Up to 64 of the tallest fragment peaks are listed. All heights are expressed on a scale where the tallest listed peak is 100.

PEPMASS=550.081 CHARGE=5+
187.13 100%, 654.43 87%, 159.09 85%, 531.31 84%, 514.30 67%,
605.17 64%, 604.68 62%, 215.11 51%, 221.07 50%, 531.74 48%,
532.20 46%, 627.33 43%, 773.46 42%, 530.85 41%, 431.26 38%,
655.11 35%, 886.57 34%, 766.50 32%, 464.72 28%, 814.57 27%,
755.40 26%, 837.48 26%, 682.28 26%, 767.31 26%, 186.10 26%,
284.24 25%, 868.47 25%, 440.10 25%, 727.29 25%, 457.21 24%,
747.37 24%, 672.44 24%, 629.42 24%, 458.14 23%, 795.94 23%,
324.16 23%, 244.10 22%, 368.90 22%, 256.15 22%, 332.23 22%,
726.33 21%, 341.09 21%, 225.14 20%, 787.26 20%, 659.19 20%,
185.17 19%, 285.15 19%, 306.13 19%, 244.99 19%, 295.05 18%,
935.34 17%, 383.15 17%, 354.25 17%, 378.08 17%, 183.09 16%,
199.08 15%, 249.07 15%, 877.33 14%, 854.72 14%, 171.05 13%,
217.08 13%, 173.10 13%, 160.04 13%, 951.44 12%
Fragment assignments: 654.43: y12^2, 159.09: imm W, 531.31: y14^3 or y10^2, 514.30: b8^2, 605.17: y11^2, 627.33: b10^2, 431.26: y4, 766.50: y7, 837.48: y8, 747.37: y13^2 or b6-18, 795.94: y14^2, 332.23: y3
Potential peptides:
1. VKHWITFN(deam)EPWVFSHAGYDVGKK (confidence 85%)
PTMs: deamidation on N8; Elemental formula: C132H184N32O33; Theoretical neutral mass: 2745.3704 Da; Share of listed intensity explained: 31%; Backbone bonds with an ion: 9 of 22; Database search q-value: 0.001; Measured neutral mass: 2745.369 Da; Order not shown by the fragments: V1-N8, F13-H15, G17-D19, G21-K23

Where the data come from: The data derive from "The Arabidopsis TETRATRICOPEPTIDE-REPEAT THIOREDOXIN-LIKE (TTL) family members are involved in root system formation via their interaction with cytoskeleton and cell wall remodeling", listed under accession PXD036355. Sample from Arabidopsis thaliana. Recorded for this sample: material: seedlings (2-week-old); extract: anti-GFP immunoprecipitate. Proteolysis was carried out with trypsin. Data were collected on Orbitrap Fusion. Fragment m/z values are accurate only to about 0.5.